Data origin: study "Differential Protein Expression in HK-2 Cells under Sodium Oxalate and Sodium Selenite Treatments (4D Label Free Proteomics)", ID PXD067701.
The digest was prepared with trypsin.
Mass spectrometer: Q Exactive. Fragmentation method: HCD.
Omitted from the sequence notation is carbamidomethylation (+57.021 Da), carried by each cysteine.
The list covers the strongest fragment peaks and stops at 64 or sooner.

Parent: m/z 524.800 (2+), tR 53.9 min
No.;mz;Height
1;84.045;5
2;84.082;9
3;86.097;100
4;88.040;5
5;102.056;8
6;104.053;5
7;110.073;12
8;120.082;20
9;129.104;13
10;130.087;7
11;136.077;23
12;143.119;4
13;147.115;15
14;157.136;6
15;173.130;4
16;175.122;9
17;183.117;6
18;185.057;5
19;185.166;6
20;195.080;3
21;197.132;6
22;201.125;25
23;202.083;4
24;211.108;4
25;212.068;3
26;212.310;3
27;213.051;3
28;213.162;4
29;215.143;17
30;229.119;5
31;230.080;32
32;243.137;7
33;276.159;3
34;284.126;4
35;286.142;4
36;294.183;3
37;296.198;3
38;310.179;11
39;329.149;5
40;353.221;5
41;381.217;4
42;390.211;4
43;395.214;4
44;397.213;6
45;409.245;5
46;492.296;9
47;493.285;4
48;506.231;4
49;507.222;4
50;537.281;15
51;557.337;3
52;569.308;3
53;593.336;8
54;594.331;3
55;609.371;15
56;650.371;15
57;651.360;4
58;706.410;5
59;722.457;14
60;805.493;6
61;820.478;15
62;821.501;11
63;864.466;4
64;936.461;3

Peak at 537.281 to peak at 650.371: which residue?
It works out to 113.090, which fits leucine or isoleucine (L/I) (residue mass 113.084).

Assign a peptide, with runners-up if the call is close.
  EVGLLFTNR (99%)

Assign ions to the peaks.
[(175.12, "y1 +R"), (390.21, "y3 +TN"), (537.28, "y4 +F"), (650.37, "y5 +L"), (820.48, "y7 +GL"), (229.12, "b2 +EV"), (286.14, "b3 +G"), (211.11, "b2-H2O"), (381.22, "b4-H2O"), (102.06, "a1"), (201.13, "a2"), (84.05, "imm(E-H2O)"), (86.10, "imm(L/I)"), (120.08, "imm(F)")]

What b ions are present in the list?
b2 and b3.

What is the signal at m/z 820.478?
For m/z 820.478, the assignment is y7: the last 7 residues (GLLFTNR), charge 1+.

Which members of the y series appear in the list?
y1, y3, y4, y5 and y7.